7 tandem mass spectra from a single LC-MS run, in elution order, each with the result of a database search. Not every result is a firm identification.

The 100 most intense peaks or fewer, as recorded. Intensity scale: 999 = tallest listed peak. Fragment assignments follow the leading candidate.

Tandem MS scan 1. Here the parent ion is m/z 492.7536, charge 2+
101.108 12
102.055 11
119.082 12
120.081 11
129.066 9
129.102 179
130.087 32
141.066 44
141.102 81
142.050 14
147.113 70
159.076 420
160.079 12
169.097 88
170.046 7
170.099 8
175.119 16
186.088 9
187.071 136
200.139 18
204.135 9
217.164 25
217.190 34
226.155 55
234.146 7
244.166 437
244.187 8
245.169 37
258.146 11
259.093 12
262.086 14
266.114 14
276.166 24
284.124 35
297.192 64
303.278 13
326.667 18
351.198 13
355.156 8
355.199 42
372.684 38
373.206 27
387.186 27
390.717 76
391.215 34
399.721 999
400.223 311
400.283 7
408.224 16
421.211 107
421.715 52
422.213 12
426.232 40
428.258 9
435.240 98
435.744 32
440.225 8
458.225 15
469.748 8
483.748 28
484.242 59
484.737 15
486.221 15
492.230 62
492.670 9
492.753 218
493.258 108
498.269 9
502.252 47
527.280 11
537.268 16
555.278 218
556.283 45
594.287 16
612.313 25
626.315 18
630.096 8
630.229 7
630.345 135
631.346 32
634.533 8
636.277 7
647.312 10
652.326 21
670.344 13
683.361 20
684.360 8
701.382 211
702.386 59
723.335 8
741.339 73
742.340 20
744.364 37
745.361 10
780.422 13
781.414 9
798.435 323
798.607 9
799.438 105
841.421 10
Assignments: immonium K = 101.11, immonium E = 102.06, y1-H2O = 129.10, y1-NH3 = 130.09, AP-CO internal = 141.10, y1 = 147.11, a2 = 159.08, a2 isotope = 160.08, AP internal = 169.10, AP internal isotope = 170.10, b2 = 187.07, AK internal = 200.14, y2-H2O = 226.16, y2 = 244.17, y2 isotope = 245.17, KE internal = 258.15, EE internal = 259.09, b3-H2O = 266.11, b3 = 284.12, PAK internal = 297.19, y6++ = 351.20, y3-H2O = 355.20, y3 = 373.21, KEE internal = 387.19, y7-H2O++ = 390.72, y7++ = 399.72, y7++ isotope = 400.22, y8-H2O++ = 426.23, y8++ = 435.24, y8++ isotope = 435.74, AKEE internal = 458.23, p-H2O++ = 483.75, p-NH3++ = 484.24, p++ = 492.75, p++ isotope = 493.26, y4 = 502.25, PAKEE internal = 555.28, PAKEE internal isotope = 556.28, b6-H2O = 594.29, y5 = 630.35, y5 isotope = 631.35, PAKEEP internal = 652.33, y6 = 701.38, y6 isotope = 702.39, b7-H2O = 723.34, b7 = 741.34, b7 isotope = 742.34, y7-H2O = 780.42, y7-NH3 = 781.41, y7 = 798.44, y7 isotope = 799.44
Best match: DAPAKEEPK
Reliability: firm
Error: +0.3 ppm; Backbone bonds with an ion: 8 of 8; Species: Homo sapiens

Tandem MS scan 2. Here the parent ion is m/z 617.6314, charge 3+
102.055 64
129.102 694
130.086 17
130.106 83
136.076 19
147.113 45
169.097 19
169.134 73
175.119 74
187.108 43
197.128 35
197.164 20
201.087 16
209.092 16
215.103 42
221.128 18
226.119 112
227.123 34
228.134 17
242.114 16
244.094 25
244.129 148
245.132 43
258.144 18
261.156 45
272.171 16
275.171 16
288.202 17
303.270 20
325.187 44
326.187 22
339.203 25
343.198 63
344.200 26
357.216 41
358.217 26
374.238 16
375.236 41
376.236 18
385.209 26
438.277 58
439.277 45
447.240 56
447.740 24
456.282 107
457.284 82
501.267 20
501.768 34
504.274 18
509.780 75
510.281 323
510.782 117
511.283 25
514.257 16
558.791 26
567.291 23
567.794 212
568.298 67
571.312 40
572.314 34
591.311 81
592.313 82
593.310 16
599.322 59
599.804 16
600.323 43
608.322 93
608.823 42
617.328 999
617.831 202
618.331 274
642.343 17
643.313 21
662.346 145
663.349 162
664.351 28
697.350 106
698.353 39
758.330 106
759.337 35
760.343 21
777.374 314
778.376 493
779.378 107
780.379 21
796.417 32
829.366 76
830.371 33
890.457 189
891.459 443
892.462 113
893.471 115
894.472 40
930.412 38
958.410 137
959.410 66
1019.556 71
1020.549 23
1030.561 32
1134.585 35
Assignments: immonium E = 102.06, y1-H2O = 129.10, y1-NH3 = 130.09, y1-H2O isotope = 130.11, immonium Y = 136.08, y1 = 147.11, y2-NH3 = 258.14, y2 = 275.17, y8++ = 447.24, y8++ isotope = 447.74, b4 = 514.26, y6 = 697.35, y6 isotope = 698.35, b6 = 758.33, b6 isotope = 759.34, b6 2nd isotope = 760.34, y7 = 796.42, b7 = 829.37, b7 isotope = 830.37, y8 = 893.47, y8 isotope = 894.47, a8 = 930.41, b8 = 958.41, b8 isotope = 959.41
Best match: LREDEN[Deamidated]AEPVGTTYQK
Reliability: good
Error: +1.6 ppm; Backbone bonds with an ion: 8 of 15; Species: Homo sapiens

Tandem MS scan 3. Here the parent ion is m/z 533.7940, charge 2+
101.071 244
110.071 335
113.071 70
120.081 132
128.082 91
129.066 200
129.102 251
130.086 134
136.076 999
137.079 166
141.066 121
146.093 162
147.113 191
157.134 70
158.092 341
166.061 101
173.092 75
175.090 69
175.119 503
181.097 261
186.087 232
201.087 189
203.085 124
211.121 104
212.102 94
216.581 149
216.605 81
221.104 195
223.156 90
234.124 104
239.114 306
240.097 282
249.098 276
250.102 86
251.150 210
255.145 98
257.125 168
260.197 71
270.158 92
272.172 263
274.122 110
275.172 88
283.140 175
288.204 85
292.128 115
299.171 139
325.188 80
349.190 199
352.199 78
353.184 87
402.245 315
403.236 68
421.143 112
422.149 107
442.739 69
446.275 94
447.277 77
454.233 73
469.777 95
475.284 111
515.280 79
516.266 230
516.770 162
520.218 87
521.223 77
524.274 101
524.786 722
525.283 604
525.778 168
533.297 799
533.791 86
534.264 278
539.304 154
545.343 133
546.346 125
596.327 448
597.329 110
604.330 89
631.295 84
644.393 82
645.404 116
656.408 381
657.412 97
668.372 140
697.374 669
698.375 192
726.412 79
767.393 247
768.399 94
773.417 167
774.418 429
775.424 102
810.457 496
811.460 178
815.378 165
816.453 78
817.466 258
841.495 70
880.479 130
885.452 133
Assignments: a1 = 101.07, immonium H = 110.07, y1-NH3 = 158.09, y1 = 175.12, b2-H2O = 239.11, b2-NH3 = 240.10, b2 = 257.13, y5++ = 270.16, y2 = 288.20, y7++ = 349.19, b3-H2O = 352.20, b3-NH3 = 353.18, y4 = 402.25, b4-NH3 = 454.23, p-H2O++ = 524.79, p-H2O++ isotope = 525.28, p++ = 533.79, y5 = 539.30, y6 = 596.33, y6 isotope = 597.33, y7 = 697.37, y7 isotope = 698.38, y8 = 810.46, y8 isotope = 811.46
Best match: QQITGHGGLR
Reliability: firm
Error: +5.2 ppm; Backbone bonds with an ion: 7 of 9; Species: Homo sapiens

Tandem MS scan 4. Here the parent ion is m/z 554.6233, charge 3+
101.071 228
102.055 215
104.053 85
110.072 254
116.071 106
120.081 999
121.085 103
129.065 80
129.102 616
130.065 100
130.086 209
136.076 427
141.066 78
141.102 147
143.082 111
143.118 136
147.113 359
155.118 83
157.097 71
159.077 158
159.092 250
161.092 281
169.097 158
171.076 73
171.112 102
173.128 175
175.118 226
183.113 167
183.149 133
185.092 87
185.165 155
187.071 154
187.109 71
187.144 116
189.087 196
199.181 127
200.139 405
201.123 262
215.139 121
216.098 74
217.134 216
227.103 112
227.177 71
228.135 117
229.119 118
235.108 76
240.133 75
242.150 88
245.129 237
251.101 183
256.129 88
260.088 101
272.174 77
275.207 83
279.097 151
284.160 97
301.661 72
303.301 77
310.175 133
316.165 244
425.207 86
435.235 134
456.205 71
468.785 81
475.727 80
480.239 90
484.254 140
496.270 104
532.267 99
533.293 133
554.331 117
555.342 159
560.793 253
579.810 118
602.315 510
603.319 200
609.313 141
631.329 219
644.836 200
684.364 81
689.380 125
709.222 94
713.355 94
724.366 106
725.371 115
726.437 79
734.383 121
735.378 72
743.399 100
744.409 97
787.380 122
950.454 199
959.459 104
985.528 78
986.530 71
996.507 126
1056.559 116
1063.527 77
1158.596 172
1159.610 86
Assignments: immonium Q = 101.07, immonium F = 120.08, immonium F isotope = 121.09, y1-H2O = 129.10, y1-NH3 = 130.09, y1 = 147.11, a2 = 161.09, b2-H2O = 171.08, y3-NH3++ = 187.11, b2 = 189.09, APA internal = 240.13, y2 = 275.21, y5++ = 301.66, PFA internal = 316.17, PFAPA internal = 484.25, y10++ = 579.81, y5 = 602.32, y5 isotope = 603.32
Best match: TSPFAPAFLQPDDKK
Reliability: good
Error: +1.2 ppm; Backbone bonds with an ion: 5 of 14; Species: Homo sapiens

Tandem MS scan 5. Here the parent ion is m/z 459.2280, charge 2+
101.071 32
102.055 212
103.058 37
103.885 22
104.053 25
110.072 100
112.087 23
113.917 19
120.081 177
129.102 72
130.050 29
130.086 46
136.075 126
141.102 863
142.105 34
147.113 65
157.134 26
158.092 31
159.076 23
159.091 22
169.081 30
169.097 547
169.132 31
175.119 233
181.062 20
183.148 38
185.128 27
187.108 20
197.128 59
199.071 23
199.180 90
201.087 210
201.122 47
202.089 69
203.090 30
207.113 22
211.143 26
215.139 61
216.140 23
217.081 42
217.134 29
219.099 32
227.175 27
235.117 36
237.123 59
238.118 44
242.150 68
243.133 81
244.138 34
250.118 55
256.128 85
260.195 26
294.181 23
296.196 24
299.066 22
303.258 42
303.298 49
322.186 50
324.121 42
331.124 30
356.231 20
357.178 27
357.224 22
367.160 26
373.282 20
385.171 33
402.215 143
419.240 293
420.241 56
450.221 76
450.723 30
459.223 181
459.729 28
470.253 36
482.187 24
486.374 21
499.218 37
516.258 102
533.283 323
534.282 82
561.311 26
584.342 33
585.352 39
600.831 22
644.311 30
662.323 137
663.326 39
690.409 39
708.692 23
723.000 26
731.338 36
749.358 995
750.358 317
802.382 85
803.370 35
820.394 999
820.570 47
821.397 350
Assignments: immonium E = 102.06, immonium E isotope = 103.06, immonium R-NH3 = 112.09, immonium F = 120.08, a2 = 141.10, a2 isotope = 142.11, y1-NH3 = 158.09, AS internal = 159.08, b2 = 169.10, y1 = 175.12, SE-H2O internal = 199.07, SE internal = 217.08, b3-H2O = 238.12, b3 = 256.13, y2 = 322.19, SEN internal = 331.12, a4 = 357.18, b4-H2O = 367.16, b4 = 385.17, y3-NH3 = 402.22, y3 = 419.24, y3 isotope = 420.24, p-H2O++ = 450.22, p-H2O++ isotope = 450.72, p++ = 459.22, p++ isotope = 459.73, b5-NH3 = 482.19, b5 = 499.22, y4-NH3 = 516.26, y4 = 533.28, y4 isotope = 534.28, y5-H2O = 644.31, y5 = 662.32, y5 isotope = 663.33, y6-H2O = 731.34, y6 = 749.36, y6 isotope = 750.36, y7-H2O = 802.38, y7-NH3 = 803.37, y7 = 820.39, y7 isotope = 821.40
Best match: PASENPFR
Reliability: firm
Error: +1.3 ppm; Backbone bonds with an ion: 7 of 7

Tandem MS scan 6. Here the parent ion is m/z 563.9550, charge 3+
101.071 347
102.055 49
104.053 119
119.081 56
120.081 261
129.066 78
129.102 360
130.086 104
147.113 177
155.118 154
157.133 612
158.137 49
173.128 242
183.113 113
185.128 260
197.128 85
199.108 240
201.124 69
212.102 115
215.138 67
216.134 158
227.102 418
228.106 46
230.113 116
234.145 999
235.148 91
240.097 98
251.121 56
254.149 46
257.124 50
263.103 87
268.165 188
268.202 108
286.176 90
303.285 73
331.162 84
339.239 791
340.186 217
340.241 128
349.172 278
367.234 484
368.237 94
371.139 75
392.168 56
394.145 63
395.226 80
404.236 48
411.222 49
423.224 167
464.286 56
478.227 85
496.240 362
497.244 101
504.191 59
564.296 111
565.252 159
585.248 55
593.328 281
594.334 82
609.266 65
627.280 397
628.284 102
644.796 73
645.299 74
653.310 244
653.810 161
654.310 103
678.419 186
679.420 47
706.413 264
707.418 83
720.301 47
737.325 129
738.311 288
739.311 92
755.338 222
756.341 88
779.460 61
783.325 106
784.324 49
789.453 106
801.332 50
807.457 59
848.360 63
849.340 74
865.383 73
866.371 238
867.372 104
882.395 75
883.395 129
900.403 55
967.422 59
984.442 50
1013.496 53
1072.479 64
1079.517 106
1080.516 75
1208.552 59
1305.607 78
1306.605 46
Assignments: nothing assigned
Best match: unidentified

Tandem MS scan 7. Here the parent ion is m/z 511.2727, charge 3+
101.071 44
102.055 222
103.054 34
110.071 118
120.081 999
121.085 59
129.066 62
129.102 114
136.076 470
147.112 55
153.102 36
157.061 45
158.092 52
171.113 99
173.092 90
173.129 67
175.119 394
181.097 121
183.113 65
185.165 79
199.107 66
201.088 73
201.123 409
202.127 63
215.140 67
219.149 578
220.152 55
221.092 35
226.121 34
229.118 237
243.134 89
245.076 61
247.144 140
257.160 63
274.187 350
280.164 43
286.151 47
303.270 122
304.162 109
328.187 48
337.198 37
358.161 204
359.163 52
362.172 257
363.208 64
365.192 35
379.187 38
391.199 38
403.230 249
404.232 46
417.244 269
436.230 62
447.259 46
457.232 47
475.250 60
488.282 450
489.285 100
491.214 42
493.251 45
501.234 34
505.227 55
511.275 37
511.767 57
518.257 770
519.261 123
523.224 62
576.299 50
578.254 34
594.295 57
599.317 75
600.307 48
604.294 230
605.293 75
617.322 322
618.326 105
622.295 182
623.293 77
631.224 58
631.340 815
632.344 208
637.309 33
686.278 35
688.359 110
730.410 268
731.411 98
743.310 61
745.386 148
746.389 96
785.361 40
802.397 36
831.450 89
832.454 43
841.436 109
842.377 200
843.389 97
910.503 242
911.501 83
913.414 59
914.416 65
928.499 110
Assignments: immonium E = 102.06, immonium F = 120.08, immonium F isotope = 121.09, y1-NH3 = 158.09, PT-CO internal = 171.11, TV-CO internal = 173.13, y1 = 175.12, PT-H2O internal = 181.10, TV-H2O internal = 183.11, PT internal = 199.11, TV internal = 201.12, TV internal isotope = 202.13, LE-CO internal = 215.14, a2 = 219.15, a2 isotope = 220.15, DL internal = 229.12, LE internal = 243.13, DE internal = 245.08, b2 = 247.14, y2-NH3 = 257.16, y2 = 274.19, VDL internal = 328.19, DLE internal = 358.16, DLE internal isotope = 359.16, b3 = 362.17, y3 = 403.23, y3 isotope = 404.23, a4 = 447.26, VDLE internal = 457.23, b4 = 475.25, y4-NH3 = 501.23, y4 = 518.26, y4 isotope = 519.26, a5 = 576.30, b5 = 604.29, b5 isotope = 605.29, y5 = 631.34, y5 isotope = 632.34, y6 = 730.41, y6 isotope = 731.41, b7 = 802.40, y7 = 831.45, y7 isotope = 832.45, y8-H2O = 910.50, y8-H2O isotope = 911.50
Best match: FVDLEPTVIDEVR
Reliability: firm
Error: +2.1 ppm; Backbone bonds with an ion: 11 of 12

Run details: Biological source: Homo sapiens. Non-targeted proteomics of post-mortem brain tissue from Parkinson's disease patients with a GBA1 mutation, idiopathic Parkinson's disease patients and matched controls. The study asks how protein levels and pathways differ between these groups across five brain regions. Conditions of this sample: material: brain tissue; clinical group: idiopathic Parkinson's disease. Cleavage enzyme: trypsin. The peptide ions were fragmented by HCD; the mass spectrometer was Q Exactive HF.